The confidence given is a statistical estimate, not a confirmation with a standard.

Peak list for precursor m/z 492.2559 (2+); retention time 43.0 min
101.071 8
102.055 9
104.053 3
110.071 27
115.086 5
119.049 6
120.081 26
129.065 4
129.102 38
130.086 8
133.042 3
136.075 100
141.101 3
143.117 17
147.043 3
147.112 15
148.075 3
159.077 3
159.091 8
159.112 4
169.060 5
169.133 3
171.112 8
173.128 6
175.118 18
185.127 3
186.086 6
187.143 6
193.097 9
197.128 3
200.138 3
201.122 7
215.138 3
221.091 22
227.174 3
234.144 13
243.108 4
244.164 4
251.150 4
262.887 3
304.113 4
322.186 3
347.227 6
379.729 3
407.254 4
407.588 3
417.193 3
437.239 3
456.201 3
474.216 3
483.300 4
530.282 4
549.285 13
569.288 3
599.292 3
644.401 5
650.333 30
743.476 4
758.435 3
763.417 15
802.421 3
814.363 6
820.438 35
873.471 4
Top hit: YGLTSDISK (confidence 99%)
PTMs: none
Precursor mass error: +0.1 ppm
Backbone bonds with an ion: 7 of 8
Peptide ends: one end was not made by the enzyme
Matched peaks: 147.112 is y1, 234.144 is y2, 347.227 is y3, 549.285 is y5, 650.333 is y6, 763.417 is y7, 820.438 is y8, 221.091 is b2, 129.102 is y1-H2O, 130.086 is y1-NH3, 802.421 is y8-H2O, 193.097 is a2, 143.117 is internal GL-CO, 171.112 is internal GL, 173.128 is internal IS-CO, 187.143 is internal LT-CO, 197.128 is internal LT-H2O, 201.122 is internal IS, 215.138 is internal LT, 304.113 is internal TSD, 136.075 is immonium Y

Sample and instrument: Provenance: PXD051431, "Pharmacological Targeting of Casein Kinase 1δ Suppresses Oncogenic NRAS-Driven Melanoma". Source organism: Homo sapiens. The sample: material: cells; treatment: bait: FLAG-S-USP46; extract: tandem affinity purification (anti-FLAG then S-protein). The protease used was trypsin. Note that the data were acquired on Q Exactive with HCD fragmentation.